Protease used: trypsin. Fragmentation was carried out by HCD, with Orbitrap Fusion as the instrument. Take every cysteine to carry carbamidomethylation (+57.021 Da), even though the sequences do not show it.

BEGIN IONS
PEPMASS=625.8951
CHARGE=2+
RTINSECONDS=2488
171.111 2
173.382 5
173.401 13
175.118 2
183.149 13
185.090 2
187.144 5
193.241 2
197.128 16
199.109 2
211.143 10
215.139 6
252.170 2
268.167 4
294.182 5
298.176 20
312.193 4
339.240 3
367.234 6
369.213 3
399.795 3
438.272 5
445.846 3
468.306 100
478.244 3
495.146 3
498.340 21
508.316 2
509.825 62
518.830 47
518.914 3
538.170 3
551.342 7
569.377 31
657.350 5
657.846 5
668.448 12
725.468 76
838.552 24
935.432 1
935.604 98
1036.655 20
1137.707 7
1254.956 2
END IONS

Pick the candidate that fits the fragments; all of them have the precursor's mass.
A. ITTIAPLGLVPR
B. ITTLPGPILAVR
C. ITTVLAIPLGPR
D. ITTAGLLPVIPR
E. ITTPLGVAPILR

The answer is ITTPLGVAPILR, option E. Matched ions (b and y): 7 for A, 9 for B, 7 for C, 7 for D and 12 for E.

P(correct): 99%
What each peak is:
171.111  internal LG
175.118  y1
183.149  internal PL-CO
187.144  a2
197.128  b2-H2O
199.109  internal TP
211.143  internal PL
215.139  b2
268.167  internal PLG
294.182  internal TPL-H2O
298.176  b3-H2O
312.193  internal TPL
367.234  internal PLGV
369.213  internal TPLG
438.272  internal PLGVA
468.306  y9(2+)
498.340  y4
508.316  b5-H2O
509.825  y10-H2O(2+)
518.830  y10(2+)
569.377  y5
668.448  y6
725.468  y7
838.552  y8
935.604  y9
1036.655  y10
1137.707  y11